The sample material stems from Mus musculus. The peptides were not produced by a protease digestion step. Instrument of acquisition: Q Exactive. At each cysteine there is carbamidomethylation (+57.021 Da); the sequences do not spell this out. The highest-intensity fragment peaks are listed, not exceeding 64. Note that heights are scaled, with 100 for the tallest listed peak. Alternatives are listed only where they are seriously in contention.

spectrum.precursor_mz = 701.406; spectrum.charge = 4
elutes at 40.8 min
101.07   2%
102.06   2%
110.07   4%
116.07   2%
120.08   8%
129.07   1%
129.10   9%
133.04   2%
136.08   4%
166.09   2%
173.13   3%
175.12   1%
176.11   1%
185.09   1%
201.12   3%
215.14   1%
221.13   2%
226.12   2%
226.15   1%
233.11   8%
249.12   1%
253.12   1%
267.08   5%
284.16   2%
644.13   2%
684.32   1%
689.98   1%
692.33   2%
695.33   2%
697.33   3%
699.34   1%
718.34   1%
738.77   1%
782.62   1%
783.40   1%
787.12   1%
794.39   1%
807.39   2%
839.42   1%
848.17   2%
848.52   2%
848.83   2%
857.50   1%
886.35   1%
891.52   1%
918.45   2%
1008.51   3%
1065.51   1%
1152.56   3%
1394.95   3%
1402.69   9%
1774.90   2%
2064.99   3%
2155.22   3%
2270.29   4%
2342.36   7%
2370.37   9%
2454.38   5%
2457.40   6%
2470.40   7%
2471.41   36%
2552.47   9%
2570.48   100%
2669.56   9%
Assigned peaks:
233.11  y2 +VD
201.12  b2 +LS
918.45  b8
2342.36  b20
2471.41  b21 +E
2570.48  b22 +V
857.50  b22 3+
2669.56  b23 +V
284.16  b3-H2O
2454.38  b21-NH3
2552.47  b22-H2O
173.13  a2
215.14  int TL
102.06  imm E
Rank 1: LSTLEMKDIKKTRKIKTVVEEVVD - 0.90
Mods: none
Monoisotopic mass: 2801.5936 Da
Explained intensity: 59%
Cleavages seen: 6 of 23
Protein's organism: Mus musculus
Order not shown by the fragments: L1-S2, T3-D8, I9-E20